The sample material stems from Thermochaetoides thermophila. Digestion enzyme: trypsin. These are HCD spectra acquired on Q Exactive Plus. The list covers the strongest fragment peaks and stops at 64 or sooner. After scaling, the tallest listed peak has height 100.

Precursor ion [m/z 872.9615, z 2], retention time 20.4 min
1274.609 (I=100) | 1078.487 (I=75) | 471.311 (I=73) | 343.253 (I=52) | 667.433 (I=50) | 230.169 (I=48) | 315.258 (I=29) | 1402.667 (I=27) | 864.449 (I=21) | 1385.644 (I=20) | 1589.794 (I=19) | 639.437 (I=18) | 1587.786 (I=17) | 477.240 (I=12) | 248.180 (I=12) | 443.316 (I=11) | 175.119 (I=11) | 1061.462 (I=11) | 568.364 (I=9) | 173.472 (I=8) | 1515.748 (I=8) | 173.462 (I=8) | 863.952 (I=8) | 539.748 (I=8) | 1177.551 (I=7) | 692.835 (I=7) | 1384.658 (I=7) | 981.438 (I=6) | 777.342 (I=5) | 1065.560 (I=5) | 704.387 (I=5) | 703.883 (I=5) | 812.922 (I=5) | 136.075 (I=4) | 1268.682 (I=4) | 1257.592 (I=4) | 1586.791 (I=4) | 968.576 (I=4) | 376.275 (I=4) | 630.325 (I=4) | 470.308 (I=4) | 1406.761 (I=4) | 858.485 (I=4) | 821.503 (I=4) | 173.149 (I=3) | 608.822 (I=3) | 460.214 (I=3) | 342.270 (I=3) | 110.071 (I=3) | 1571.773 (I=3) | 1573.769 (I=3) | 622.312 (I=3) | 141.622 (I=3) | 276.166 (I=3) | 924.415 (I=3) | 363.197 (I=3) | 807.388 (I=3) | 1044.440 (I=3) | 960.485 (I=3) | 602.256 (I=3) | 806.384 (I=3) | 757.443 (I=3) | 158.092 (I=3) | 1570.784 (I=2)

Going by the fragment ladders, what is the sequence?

The uncharged mass of the precursor at m/z 872.9615 (2+) is 1743.908 Da.

With water plus a proton (19.018) as the starting point, the y ladder from the C-terminus reads:
y1 175.119: +156.101 = R
y2 276.166: +101.047 = T
y3 363.197: +87.031 = S
y4 477.240: +114.043 = N
y? 777.342: +300.102 = a gap, not read here
y? 924.415: +147.073 = F
y? 981.438: +57.023 = G
y? 1078.487: +97.049 = P
y? 1177.551: +99.064 = V
y? 1274.609: +97.058 = P
y? 1402.667: +128.058 = Q
Step from the last y ion to MH+: 342.25 = L/I with the terminal +229.16

b ladder as read from the N-terminus, with a proton (1.007) as the base:
b1 343.253: +342.246 = L/I with the terminal +229.16
b2 471.311: +128.058 = Q
b3 568.364: +97.053 = P
b4 667.433: +99.069 = V
b6 821.503: +154.070 = a gap that could be G + P
b7 968.576: +147.073 = F
b? 1268.682: +300.106 = a gap that could be H + Y, or N + W

What the steps support is [TMT6plex]-LQPVPGF[gap 300.106]NSTR; they leave the rest open. Mass does not tell L from I, so L stands for either.

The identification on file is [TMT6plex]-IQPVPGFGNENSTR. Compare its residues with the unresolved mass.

- GNE: calculated 300.107, observed 300.106
Its calculated mass is 1743.911 Da, and the precursor gives 1743.908.

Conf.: very high, 99%
Ion assignments: y12 = 1274.609, y10 = 1078.487, b2 = 471.311, b1 = 343.253, b4 = 667.433, whole tag = 230.169, a1 = 315.258, y13 = 1402.667, p-NH3(2+) = 864.449, y13-NH3 = 1385.644, a4 = 639.437, y4 = 477.240, a2 = 443.316, y1 = 175.119, y10-NH3 = 1061.462, b3 = 568.364, p-H2O(2+) = 863.952, y10(2+) = 539.748, y11 = 1177.551, y13-H2O(2+) = 692.835, y13-H2O = 1384.658, y9 = 981.438, y7 = 777.342, b10 = 1268.682, y12-NH3 = 1257.592, b7 = 968.576, b6 = 821.503, y4-NH3 = 460.214, y2 = 276.166, y8 = 924.415, y3 = 363.197, internal PGFGNE = 602.256, y1-NH3 = 158.092